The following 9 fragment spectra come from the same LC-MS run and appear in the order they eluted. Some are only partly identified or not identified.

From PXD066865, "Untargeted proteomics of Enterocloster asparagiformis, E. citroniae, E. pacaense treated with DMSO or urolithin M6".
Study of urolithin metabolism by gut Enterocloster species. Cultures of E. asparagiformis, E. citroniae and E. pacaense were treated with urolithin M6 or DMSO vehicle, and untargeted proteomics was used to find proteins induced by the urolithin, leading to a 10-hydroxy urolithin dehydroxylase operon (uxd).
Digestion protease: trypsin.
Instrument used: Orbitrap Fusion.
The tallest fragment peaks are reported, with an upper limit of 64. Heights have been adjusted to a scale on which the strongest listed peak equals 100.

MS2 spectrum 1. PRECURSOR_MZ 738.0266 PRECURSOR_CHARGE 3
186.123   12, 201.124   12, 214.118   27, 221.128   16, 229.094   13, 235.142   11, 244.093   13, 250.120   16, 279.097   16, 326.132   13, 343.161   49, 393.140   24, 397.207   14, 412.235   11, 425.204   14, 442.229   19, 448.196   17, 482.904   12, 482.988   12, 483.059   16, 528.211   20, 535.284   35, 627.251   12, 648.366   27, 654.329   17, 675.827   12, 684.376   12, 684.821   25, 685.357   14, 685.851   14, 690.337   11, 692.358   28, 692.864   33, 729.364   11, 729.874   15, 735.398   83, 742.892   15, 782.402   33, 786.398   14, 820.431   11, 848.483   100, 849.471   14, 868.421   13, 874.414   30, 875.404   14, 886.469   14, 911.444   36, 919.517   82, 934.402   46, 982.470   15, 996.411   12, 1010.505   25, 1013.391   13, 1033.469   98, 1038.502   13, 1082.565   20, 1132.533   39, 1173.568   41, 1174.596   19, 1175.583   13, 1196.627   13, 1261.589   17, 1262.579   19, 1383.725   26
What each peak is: y7 = 782.402, y8 +E = 911.444, y9 +V = 1010.505, y10 +Y = 1173.568, y12 +PI = 1383.725, y12^2+ = 692.358, y13^2+ +T = 742.892, y14^2+ +S = 786.398, b9 = 1038.502, a2 = 221.128, y12^2+ isotope = 692.864
First choice: FTNNYSTPIYVEGYTEGKK with an M+1 precursor - 0.90
Intensity explained: 19%
Observed mass: 2211.058 Da (M+1 peak)

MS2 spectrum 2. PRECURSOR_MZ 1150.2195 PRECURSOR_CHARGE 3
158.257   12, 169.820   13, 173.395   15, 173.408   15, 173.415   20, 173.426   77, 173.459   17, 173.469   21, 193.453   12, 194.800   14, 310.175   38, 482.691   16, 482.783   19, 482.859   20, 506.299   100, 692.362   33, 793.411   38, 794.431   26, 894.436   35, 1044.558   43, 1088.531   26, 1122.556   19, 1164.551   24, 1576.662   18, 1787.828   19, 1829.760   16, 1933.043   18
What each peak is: y2 +YK = 310.175, y4 +PV = 506.299, y6 +GE = 692.362, y10 = 1088.531, b8 = 793.411, b11 +SQN = 1122.556
First choice: NISGPNPISQNPNSQNPISQN(deam)GTGPNQGEPVYK - 0.35 / NISGPNPISQNPNSQNPISQNGTGPNQGEPVYK with an M+1 precursor - 0.05 / NISGPNPISQNPNSQN(deam)PISQNGTGPNQGEPVYK - 0.05 / NISGPNPISQNPN(deam)SQNPISQNGTGPNQGEPVYK - 0.05
Observed mass: 3447.637 Da

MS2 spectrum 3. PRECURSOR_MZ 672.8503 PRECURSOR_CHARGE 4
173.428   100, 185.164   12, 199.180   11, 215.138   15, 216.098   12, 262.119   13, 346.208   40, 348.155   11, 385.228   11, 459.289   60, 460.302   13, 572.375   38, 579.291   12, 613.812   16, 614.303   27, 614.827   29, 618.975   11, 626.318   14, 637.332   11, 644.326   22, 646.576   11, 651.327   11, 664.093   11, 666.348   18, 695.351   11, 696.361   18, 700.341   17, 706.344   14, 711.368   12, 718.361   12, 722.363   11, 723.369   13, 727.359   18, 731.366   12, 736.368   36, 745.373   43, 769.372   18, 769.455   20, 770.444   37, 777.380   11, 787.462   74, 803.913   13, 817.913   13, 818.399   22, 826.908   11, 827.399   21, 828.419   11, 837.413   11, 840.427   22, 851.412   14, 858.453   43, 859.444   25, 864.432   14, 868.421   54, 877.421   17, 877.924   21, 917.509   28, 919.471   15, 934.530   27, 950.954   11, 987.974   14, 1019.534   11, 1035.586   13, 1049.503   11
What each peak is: y3 +AQK = 346.208, y4 +I = 459.289, y5 +I = 572.375, y7 +NT = 787.462, y8 +F = 934.530, y9 +T = 1035.586, y13^2+ = 736.368, y15^2+ +TE = 851.412, b6 = 644.326, b7 +T = 745.373, b8 +L = 858.453, b12^2+ = 666.348, b15^2+ +GTY = 826.908, b16^2+ +T = 877.421, b17^2+ +F = 950.954, y7-H2O = 769.455, y7-NH3 = 770.444, y7-H2O^2+ = 385.228, y8-NH3 = 917.509, b6-H2O = 626.318, b7-H2O = 727.359, b15-H2O^2+ = 817.913, b15-NH3^2+ = 818.399, b16-H2O^2+ = 868.421, b19-H2O^2+ = 1049.503, int TL = 215.138, int NT = 216.098, int FN = 262.119, b16^2+ isotope = 877.924
First choice: ADDKTLTLKTEDGTYTFNTIIAQK with an M+1 precursor - 0.99
Intensity explained: 56%
Observed mass: 2687.372 Da (M+1 peak)

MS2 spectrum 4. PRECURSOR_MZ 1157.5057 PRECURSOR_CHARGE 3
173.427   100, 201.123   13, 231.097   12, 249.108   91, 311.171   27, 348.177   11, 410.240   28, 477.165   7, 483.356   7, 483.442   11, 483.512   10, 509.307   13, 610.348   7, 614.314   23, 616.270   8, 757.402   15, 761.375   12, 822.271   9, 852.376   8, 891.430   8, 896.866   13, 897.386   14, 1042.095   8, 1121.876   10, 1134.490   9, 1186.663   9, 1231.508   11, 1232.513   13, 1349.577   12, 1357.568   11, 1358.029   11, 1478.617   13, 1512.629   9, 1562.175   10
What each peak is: y2 +TE = 249.108, y3 +V = 348.177, y7 = 757.402, b5 = 614.314, b6 +F = 761.375, b9 +EDE = 1134.490, b12 +SGA = 1349.577, b13 +E = 1478.617, b16^2+ +DQA = 896.866, y2-H2O = 231.097, int PVN = 311.171, int PVNV = 410.240, int EEM(ox)A = 477.165, int PVNVV = 509.307, int PVNVVT = 610.348
First choice: KQEEVFEDESGAEDQAVSEEM(ox)AEEPVNVVTE with an M+1 precursor - 0.90
Intensity explained: 51%
Observed mass: 3469.495 Da (M+1 peak)

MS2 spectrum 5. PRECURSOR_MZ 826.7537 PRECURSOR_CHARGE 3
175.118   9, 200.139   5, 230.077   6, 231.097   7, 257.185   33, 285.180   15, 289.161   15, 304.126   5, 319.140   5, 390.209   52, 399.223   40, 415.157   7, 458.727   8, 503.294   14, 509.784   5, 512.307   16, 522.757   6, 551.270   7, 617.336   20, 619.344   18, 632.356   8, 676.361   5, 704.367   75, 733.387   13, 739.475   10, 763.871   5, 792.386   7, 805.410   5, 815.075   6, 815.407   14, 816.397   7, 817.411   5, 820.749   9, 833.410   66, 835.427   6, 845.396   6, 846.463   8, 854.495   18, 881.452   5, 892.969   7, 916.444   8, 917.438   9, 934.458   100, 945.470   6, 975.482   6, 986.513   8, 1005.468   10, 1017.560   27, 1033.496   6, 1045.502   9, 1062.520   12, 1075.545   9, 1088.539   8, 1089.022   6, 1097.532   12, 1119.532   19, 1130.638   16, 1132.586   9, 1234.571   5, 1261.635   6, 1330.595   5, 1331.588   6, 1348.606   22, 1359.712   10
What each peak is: no ion series assigned
First choice: no confident match
Observed mass: 2477.239 Da

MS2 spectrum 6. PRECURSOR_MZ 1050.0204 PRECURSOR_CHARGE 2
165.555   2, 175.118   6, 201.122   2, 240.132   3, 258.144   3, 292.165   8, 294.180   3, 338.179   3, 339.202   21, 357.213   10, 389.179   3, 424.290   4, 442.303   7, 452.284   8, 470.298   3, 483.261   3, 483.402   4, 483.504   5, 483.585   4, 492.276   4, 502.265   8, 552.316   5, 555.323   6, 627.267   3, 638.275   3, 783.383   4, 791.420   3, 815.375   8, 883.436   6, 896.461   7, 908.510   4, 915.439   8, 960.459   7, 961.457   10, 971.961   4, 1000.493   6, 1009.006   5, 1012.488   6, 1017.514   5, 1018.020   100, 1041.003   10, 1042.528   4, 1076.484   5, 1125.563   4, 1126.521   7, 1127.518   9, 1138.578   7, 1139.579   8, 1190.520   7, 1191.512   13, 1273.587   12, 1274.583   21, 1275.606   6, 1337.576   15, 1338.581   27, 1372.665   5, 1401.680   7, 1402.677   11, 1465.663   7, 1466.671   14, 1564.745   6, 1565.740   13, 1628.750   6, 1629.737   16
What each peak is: y1 +R = 175.118, y2 +Y = 338.179, y4 +TL = 552.316, y7 +NFM(ox) = 960.459, y9 +DD = 1190.520, y10 +F = 1337.576, y11 +K = 1465.663, y12 +Y = 1628.750, b4 = 357.213, b5 +I = 470.298, b8 +YKF = 908.510, b10 +DD = 1138.578, y7-CH4SO = 896.461, y9-CH4SO = 1126.521, y10-CH4SO = 1273.587, y11-CH4SO = 1401.680, y12-CH4SO = 1564.745, b4-H2O = 339.202, b5-H2O = 452.284, b14-H2O = 1629.737, b14-H2O^2+ = 815.375, a5 = 442.303, parent-CH4SO^2+ = 1017.514, parent-NH3^2+ = 1041.003, int GIS-H2O = 240.132, int GIS = 258.144, y7 isotope = 961.457, parent-CH4SO^2+ isotope = 1018.020, y9-CH4SO isotope = 1127.518, b10 isotope = 1139.579, y10-CH4SO isotope = 1274.583, y10 isotope = 1338.581, y11-CH4SO isotope = 1402.677, y11 isotope = 1466.671, y12-CH4SO isotope = 1565.740
First choice: VGISIYKFDDNFM(ox)TLYR with an M+1 precursor - 0.75 / VGISIYKFDDN(deam)FM(ox)TLYR - 0.25
Observed mass: 2098.026 Da (M+1 peak)

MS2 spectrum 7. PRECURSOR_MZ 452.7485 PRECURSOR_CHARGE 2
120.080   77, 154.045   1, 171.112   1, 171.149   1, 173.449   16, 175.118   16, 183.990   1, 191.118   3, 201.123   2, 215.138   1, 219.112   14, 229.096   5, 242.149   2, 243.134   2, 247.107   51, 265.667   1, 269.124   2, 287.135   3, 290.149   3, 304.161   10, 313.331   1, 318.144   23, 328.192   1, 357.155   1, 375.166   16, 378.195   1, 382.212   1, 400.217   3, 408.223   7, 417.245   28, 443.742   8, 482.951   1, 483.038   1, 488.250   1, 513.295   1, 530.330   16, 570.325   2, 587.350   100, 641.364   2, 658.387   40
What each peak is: y1 +R = 175.118, y2 +E = 304.161, y3 +L = 417.245, y4 +L = 530.330, y4^2+ = 265.667, y5 +G = 587.350, y6 +A = 658.387, b2 +(fo)-AF = 247.107, b3 +A = 318.144, b4 +G = 375.166, b5 +L = 488.250, y2-NH3 = 287.135, y3-NH3 = 400.217, y5-NH3 = 570.325, y6-NH3 = 641.364, b2-H2O = 229.096, b4-H2O = 357.155, a2 = 219.112, a3 = 290.149, parent-H2O^2+ = 443.742, int GL = 171.112, int LE-CO = 215.138, int AGL = 242.149, int LE = 243.134, F immonium = 120.080
First choice: (fo)-AFAGLLER - 0.85
Intensity explained: 91%
Observed mass: 903.482 Da

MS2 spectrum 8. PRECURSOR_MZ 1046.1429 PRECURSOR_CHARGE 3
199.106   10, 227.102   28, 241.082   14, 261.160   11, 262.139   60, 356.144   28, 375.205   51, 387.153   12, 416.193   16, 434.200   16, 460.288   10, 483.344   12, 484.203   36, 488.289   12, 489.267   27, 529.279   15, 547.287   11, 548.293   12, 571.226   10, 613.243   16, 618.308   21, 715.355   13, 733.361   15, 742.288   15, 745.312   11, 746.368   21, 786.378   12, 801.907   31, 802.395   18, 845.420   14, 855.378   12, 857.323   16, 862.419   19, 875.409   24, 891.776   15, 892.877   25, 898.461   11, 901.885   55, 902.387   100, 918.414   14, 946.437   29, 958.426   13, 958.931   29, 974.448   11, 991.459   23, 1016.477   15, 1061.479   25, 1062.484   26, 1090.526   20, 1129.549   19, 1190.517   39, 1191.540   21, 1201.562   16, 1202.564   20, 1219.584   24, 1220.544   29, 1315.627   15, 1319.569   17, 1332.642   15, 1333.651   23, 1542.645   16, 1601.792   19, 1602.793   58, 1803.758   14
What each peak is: y2 +KD = 262.139, y4 +NL = 489.267, y5 +E = 618.308, y6 +Q = 746.368, y7 +E = 875.409, y8 +A = 946.437, y9 +D = 1061.479, y10 +E = 1190.517, y11 +E = 1319.569, y15^2+ = 901.885, y16^2+ +L = 958.426, b5 = 434.200, b6 +I = 547.287, b7 +W = 733.361, b8 +E = 862.419, b9 +E = 991.459, b10 +V = 1090.526, b11 +E = 1219.584, b12 +L = 1332.642, y15-H2O^2+ = 892.877, b5-H2O = 416.193, b6-H2O = 529.279, b7-H2O = 715.355, b11-H2O = 1201.562, int PEE = 356.144, int GGFI = 375.205, int EEQ = 387.153, int PEEQ = 484.203, int PEEQE = 613.243, int PEEQEE = 742.288, b6 isotope = 548.293, y15^2+ isotope = 902.387, y16^2+ isotope = 958.931, y9 isotope = 1062.484, b11-H2O isotope = 1202.564, b12 isotope = 1333.651
First choice: TAGGFIWEEVELPEEQEEDAEQENLKD with an M+2 precursor - 0.99
Intensity explained: 66%
Observed mass: 3135.407 Da (M+2 peak)

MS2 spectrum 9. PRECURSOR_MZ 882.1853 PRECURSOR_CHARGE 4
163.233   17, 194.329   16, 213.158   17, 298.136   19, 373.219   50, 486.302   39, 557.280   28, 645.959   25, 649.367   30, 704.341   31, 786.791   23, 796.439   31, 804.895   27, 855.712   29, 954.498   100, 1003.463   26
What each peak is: y3 +PTR = 373.219, y4 +L = 486.302, y5 +Y = 649.367, y6 +F = 796.439, y8 +GT = 954.498
First choice: EAAITALGDWGLQDIQSGAEDTSQLGTFYLPTR with an M+1 precursor - 0.60
Observed mass: 3524.712 Da (M+1 peak)